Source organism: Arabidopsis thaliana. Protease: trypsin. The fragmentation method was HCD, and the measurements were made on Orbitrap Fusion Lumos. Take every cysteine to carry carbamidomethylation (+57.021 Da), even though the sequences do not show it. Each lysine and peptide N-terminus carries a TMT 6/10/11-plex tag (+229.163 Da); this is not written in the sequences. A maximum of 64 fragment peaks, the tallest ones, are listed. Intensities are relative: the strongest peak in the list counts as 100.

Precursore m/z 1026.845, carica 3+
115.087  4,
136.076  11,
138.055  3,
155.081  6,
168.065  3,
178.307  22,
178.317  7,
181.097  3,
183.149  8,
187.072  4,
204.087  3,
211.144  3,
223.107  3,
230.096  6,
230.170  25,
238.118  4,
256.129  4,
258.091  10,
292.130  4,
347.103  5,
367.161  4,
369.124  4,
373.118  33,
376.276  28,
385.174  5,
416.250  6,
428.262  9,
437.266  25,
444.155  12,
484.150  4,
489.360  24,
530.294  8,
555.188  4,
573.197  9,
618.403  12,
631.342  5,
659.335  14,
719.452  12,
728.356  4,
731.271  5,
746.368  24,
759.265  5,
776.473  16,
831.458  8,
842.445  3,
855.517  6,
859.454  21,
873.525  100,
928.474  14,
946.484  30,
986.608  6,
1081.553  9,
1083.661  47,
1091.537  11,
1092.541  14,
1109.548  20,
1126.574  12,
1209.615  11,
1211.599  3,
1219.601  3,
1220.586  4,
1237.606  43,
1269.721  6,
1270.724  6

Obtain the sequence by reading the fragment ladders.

Neutral mass 3077.513 Da (precursor m/z 1026.845, 3+).

y ladder as read from the C-terminus, with water plus a proton (19.018) as the base:
y1 376.276: +357.258 = K(+229.16)
y2 489.360: +113.084 = L/I
y3 618.403: +129.043 = E
y4 719.452: +101.049 = T
y5 776.473: +57.021 = G
y6 873.525: +97.052 = P
y7 986.608: +113.083 = L/I
y8 1083.661: +97.053 = P
y? 1269.721: +186.060 = a gap (could be W, or A + D, or E + G, in either order)
Going from the last y ion to the whole peptide (MH+): 1808.80 = residues not identified by this step

b series, N-terminal end first, starting from the mass of a proton (1.007):
b1 416.250: +415.243 = W with the terminal +229.16
b2 530.294: +114.044 = N
b3 659.335: +129.041 = E
b4 746.368: +87.033 = S
b5 859.454: +113.086 = L/I
b6 946.484: +87.030 = S
b7 1109.548: +163.064 = Y
b8 1237.606: +128.058 = Q

The complement of y 1269.721 lies 572.20 from b 1237.606: residues not identified by this step

Combined: WNESLSYQ{572.20}{186.060}PLPGTELK. These steps give only the mass of each gap. Read L as L or I.

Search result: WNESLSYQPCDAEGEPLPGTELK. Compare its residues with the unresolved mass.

572.20: PC[Carbamidomethyl]DAE, 572.190 by calculation
186.060: GE, 186.064 by calculation
Calculated mass 3077.506 Da; observed 3077.513 Da.

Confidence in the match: very strong, 99%
Peak identities:
- 873.525: y6
- 1083.661: y8
- 1237.606: b8
- 373.118: PCD internal
- 946.484: b6
- 376.276: y1
- 437.266: y6²⁺
- 230.170: cleaved tag
- 746.368: b4
- 489.360: y2
- 859.454: b5
- 1109.548: b7
- 776.473: y5
- 928.474: b6-H2O
- 659.335: b3
- 1092.541: b7-H2O M+1
- 719.452: y4
- 618.403: y3
- 444.155: PCDA internal
- 1091.537: b7-H2O
- 136.076: imm(Y)
- 1209.615: a8
- 258.091: PC internal
- 428.262: y6-H2O²⁺
- 1081.553: a7
- 573.197: PCDAE internal
- 183.149: PL-CO internal
- 831.458: a5
- 530.294: b2
- 1270.724: y10 M+1
- 230.096: PC-CO internal
- 416.250: b1
- 155.081: PG internal
- 986.608: y7
- 1269.721: y10
- 855.517: y6-H2O
- 385.174: PGTE internal
- 631.342: a3
- 347.103: CDA internal
- 292.130: YQ internal
- 728.356: b4-H2O
- 187.072: DA internal
- 1220.586: b8-NH3
- 238.118: PGT-H2O internal
- 256.129: PGT internal
- 211.144: PL internal
- 1219.601: b8-H2O